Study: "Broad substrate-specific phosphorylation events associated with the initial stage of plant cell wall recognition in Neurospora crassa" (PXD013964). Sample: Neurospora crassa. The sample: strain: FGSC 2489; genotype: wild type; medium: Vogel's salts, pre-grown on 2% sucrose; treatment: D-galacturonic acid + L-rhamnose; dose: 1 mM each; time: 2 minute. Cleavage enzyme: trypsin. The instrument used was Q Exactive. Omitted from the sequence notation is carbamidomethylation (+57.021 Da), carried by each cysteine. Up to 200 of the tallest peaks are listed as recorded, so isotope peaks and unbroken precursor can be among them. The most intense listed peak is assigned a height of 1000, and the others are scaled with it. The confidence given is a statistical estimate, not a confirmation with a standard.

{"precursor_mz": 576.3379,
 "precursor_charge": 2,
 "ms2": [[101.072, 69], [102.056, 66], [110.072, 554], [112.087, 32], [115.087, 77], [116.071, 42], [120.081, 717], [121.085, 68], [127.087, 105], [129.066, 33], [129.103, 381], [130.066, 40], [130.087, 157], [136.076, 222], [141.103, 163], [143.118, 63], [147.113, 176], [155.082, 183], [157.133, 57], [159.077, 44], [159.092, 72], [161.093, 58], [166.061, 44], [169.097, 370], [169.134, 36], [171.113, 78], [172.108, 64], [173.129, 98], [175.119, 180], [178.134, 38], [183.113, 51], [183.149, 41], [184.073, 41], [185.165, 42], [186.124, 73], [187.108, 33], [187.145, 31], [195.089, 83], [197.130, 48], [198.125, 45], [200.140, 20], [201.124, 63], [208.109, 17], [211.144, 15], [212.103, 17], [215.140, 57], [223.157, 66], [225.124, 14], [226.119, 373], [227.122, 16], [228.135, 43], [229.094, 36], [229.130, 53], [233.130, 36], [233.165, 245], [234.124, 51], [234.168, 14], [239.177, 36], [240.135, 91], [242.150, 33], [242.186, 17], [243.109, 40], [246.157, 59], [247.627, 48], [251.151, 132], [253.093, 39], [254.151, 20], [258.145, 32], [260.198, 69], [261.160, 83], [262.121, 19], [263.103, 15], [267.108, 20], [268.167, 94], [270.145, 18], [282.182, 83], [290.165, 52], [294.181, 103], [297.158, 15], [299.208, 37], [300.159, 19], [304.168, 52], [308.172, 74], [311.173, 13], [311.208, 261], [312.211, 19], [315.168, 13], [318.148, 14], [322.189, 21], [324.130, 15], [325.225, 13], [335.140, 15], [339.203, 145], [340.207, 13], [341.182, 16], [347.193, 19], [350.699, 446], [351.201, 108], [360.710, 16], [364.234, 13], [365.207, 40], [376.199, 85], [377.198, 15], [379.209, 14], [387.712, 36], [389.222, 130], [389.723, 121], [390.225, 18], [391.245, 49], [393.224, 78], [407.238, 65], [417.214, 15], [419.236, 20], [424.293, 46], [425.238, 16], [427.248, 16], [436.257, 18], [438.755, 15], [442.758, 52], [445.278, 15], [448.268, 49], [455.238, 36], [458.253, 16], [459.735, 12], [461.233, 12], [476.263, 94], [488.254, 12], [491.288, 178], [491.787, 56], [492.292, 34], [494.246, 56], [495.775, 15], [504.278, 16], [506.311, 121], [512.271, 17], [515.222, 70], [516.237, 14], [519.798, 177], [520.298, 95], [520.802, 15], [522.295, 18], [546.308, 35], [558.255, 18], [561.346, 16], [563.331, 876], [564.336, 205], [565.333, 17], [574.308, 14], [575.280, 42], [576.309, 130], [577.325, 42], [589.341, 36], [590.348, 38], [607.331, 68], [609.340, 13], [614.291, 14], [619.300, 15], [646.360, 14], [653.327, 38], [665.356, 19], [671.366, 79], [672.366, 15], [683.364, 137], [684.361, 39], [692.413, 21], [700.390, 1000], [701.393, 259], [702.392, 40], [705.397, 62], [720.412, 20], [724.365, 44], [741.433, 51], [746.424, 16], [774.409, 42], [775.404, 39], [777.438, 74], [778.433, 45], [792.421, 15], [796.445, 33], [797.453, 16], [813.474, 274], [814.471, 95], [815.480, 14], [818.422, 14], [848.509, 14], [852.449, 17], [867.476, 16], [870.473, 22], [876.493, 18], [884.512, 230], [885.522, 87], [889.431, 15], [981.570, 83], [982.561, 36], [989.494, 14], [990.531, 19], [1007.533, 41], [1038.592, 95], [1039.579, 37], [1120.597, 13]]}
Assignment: IGPALHGLFGR(+14.02), moderate
Fragment matches: 700.390 y6, 563.331 y5, 120.081 imm(F), 110.072 imm(H), 350.699 y6^2+, 226.119 internal-GPA, 169.097 internal-PA, 813.474 y7, 311.208 a4, 701.393 y6 13C, 233.165 internal-LF-CO, 884.512 y8, 564.336 y5 13C, 155.082 internal-GP, 491.288 y9^2+, 519.798 y10^2+, 141.103 internal-PA-CO, 339.203 b4, 683.364 y6-NH3, 251.151 internal-LH, 506.311 y4, 351.201 y6^2+ 13C, 127.087 internal-GP-CO, 520.298 y10^2+ 13C, 814.471 y7 13C, 1038.592 y10, 268.167 b3, 476.263 internal-PALHG, 885.522 y8 13C, 376.199 y3-NH3, 981.570 y9, 261.160 internal-LF, 195.089 internal-HG, 282.182 internal-PAL, 171.113 b2, 393.224 y3, 308.172 internal-LHG, 121.085 imm(F) 13C, 223.157 internal-LH-CO, 407.238 y7^2+, 172.108 y1-NH3, 143.118 a2, 246.157 y2, 491.787 y9^2+ 13C, 229.130 y2-NH3, 442.758 y8^2+, 741.433 b8-H2O, 702.392 y6 13C2, 684.361 y6-NH3 13C, 455.238 internal-HGLF, 589.341 b6, 546.308 y5-NH3, 492.292 y9^2+ 13C2, 796.445 y7-NH3, 322.189 internal-ALH, 312.211 a4 13C, 227.122 internal-GPA 13C, 867.476 y8-NH3, 797.453 y7-NH3 13C, 520.802 y10^2+ 13C2, 815.480 y7 13C2, 379.209 internal-ALHG, 234.168 internal-LF-CO 13C, 646.360 b7, 340.207 b4 13C